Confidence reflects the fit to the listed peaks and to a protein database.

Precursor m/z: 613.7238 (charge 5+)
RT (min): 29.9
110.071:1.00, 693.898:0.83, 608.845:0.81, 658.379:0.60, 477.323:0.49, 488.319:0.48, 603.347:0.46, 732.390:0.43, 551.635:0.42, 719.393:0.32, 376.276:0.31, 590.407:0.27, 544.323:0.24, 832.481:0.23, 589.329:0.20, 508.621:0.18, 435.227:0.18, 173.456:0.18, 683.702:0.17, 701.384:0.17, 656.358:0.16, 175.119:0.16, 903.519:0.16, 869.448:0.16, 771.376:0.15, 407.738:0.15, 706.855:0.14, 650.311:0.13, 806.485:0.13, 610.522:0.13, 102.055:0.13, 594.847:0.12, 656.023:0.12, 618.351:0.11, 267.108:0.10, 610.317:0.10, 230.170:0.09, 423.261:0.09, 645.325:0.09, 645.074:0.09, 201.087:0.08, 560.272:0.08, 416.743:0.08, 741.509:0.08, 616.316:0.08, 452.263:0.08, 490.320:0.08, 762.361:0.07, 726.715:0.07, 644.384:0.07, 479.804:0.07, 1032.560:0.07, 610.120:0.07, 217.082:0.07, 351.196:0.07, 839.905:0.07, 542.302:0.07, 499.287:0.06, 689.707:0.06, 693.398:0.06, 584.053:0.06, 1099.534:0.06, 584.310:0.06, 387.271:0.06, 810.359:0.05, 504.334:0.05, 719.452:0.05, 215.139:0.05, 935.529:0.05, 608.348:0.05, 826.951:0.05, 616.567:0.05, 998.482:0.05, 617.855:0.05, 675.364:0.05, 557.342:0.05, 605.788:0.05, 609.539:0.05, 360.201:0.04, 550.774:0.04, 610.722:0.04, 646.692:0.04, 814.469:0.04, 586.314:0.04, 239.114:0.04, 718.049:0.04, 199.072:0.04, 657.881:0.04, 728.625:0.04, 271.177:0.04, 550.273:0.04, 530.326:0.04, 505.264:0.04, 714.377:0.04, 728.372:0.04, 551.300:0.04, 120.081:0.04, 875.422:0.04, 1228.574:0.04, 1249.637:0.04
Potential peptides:
1. [+229.1629]-K[+229.1629]EELEEVAHELAETEHEN[+0.9840]TVLR | 0.99
Monoisotopic mass: 3063.5766 Da
Share of listed intensity explained: 63%
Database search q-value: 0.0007
Protein match: Outer dense fiber protein 2 (ODF2, Q5BJF6)
Species: Homo sapiens
Ion assignments: y1+ = 175.119; y3+ = 387.271; y4+ = 488.319; y5+ = 603.347; y6+ = 732.390; y7+ = 869.448; y7++ = 435.227; y8+ = 998.482; y9+ = 1099.534; y9++ = 550.273; y10+ = 1228.574; y11++ = 650.311; y12++ = 706.855; y13++ = 771.376; y14++ = 839.905; y14+++ = 560.272; y15++ = 875.422; b3++ = 423.261; b4++ = 479.804; b5++ = 544.323; b6++ = 608.845; b7++ = 658.379; b8++ = 693.898; b9+++ = 508.621; b10++ = 826.951; b10+++ = 551.635; b11+++ = 589.329; b13+++ = 656.023; b14+++ = 689.707; y2-NH3+ = 271.177; y5-NH3+ = 586.314; y6-H2O+ = 714.377; y10-H2O++ = 605.788; prec-H2O^5 = 610.120; prec-NH3^5 = 610.317; int. N[+0.9840]T-H2O = 199.072; int. AE = 201.087; int. N[+0.9840]T = 217.082; int. HE-CO = 239.114; int. HE = 267.108; Imm-E = 102.055; Imm-H = 110.071; cleaved tag = 230.170; y9++ isotope = 550.774; prec-NH3^5 isotope = 610.522; prec-NH3^5 2nd isotope = 610.722; b13+++ isotope = 656.358

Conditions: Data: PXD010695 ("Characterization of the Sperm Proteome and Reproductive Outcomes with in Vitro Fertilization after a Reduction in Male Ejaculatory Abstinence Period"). Source organism: Homo sapiens. Sample conditions: material: sperm from semen; clinical group: normal. Enzyme: trypsin. Acquired on Orbitrap Fusion with HCD.